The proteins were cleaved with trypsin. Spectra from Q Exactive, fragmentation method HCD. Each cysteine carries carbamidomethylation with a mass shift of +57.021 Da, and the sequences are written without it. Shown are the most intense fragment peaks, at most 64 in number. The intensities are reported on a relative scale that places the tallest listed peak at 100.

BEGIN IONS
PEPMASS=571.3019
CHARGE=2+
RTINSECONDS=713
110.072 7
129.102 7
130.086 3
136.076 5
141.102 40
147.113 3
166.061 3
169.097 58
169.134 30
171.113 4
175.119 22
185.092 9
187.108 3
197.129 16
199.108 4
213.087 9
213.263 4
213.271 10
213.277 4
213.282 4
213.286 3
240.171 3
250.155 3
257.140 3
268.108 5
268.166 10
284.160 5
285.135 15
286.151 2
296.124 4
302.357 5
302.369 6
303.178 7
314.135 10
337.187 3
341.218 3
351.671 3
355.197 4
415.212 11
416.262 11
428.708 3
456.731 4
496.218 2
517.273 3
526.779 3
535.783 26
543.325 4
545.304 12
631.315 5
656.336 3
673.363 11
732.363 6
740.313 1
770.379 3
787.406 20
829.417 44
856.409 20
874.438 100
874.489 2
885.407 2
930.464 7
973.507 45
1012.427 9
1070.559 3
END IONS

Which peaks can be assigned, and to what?
| m/z | ion |
|---|---|
| 141.102 | a2 |
| 169.097 | b2 |
| 169.134 | internal PV-CO |
| 175.119 | y1 |
| 187.108 | internal VS |
| 197.129 | internal PV |
| 240.171 | a3 |
| 250.155 | b3-H2O |
| 268.166 | b3 |
| 284.160 | internal PVS |
| 286.151 | y2-NH3 |
| 303.178 | y2 |
| 337.187 | y5++ |
| 355.197 | b4 |
| 416.262 | y3 |
| 526.779 | y9-H2O++ |
| 535.783 | y9++ |
| 545.304 | y4 |
| 656.336 | y5-NH3 |
| 673.363 | y5 |
| 770.379 | y6-NH3 |
| 787.406 | y6 |
| 874.438 | y7 |
| 973.507 | y8 |
| 1070.559 | y9 |

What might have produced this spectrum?
APVSNQELQR [firm, 99%]

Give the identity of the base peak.
Identity of m/z 874.438: y7 - the last 7 residues (SNQELQR), charge 1+.

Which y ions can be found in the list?
y1, y2, y3, y4, y5, y6, y7, y8 and y9.

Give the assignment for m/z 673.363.
It is y5 at m/z 673.363: the last 5 residues (QELQR), charge 1+.

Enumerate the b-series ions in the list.
b2, b3 and b4.